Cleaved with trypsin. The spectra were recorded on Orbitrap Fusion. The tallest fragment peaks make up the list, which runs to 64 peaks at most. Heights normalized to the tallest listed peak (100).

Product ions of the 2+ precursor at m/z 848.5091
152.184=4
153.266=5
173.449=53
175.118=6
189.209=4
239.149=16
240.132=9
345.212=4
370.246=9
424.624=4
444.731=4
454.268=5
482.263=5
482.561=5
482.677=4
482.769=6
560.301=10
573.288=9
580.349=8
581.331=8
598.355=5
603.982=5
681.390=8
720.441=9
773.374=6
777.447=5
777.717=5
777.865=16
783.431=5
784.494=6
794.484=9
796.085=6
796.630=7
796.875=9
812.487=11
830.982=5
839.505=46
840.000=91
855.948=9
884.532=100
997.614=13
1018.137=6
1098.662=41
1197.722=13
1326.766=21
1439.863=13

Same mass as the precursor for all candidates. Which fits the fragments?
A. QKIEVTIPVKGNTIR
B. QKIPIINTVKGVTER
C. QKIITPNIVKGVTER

QKIEVTIPVKGNTIR, listed as A.

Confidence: high
Peak identities: 175.12: y(1), 239.15: b(2)-H2O, 240.13: b(2)-NH3, 370.25: b(3), 482.26: b(4)-NH3, 580.35: b(5)-H2O, 581.33: b(5)-NH3, 598.36: b(5), 681.39: b(6)-H2O, 720.44: y(13) 2+, 784.49: y(14) 2+, 794.48: b(7)-H2O, 812.49: b(7), 839.51: prec-H2O 2+, 840.00: prec-NH3 2+, 884.53: y(8), 997.61: y(9), 1098.66: y(10), 1197.72: y(11), 1326.77: y(12), 1439.86: y(13)